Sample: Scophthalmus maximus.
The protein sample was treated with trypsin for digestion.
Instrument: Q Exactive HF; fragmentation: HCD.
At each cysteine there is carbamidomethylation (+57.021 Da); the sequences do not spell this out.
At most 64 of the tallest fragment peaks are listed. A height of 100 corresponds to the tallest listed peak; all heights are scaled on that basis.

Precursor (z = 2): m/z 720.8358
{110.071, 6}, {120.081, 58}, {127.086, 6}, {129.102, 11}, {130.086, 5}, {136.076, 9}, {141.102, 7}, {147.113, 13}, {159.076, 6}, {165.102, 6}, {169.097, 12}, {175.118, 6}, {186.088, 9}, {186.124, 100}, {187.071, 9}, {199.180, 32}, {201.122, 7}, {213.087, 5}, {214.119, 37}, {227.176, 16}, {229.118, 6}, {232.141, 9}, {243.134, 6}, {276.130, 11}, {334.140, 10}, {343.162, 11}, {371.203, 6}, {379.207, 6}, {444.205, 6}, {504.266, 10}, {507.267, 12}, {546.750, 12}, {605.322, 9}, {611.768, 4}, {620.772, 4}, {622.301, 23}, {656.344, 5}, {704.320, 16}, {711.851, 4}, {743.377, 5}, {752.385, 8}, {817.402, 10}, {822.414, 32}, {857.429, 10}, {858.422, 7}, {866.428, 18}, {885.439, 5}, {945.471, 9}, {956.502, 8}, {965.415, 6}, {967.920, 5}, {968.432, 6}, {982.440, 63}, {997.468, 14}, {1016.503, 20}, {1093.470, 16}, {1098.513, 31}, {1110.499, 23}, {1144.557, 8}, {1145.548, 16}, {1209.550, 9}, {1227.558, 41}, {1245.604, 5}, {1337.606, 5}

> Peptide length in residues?
It has 12 residues.

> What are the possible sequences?
1) NVETMNFTDIEK (0.99)

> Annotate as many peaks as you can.
147.113 is y_1+ | 504.266 is y_4+ | 605.322 is y_5+ | 752.385 is y_6+ | 866.428 is y_7+ | 997.468 is y_8+ | 1098.513 is y_9+ | 1227.558 is y_10+ | 214.119 is b_2+ | 343.162 is b_3+ | 444.205 is b_4+ | 129.102 is y_1-H2O+ | 130.086 is y_1-NH3+ | 1209.550 is y_10-H2O+ | 186.124 is a_2+ | 201.122 is internal VE-CO | 229.118 is internal VE | 243.134 is internal IE | 120.081 is imm F
Probable co-eluting peptide: LLETSEENTGMVNSWVSHK, charge 3, m/z 721.01; its peaks: 227.176 is b_2+ | 371.203 is y_3+ | 857.429 is y_7+ | 956.502 is y_8+ | 1144.557 is y_10+ | 1245.604 is y_11+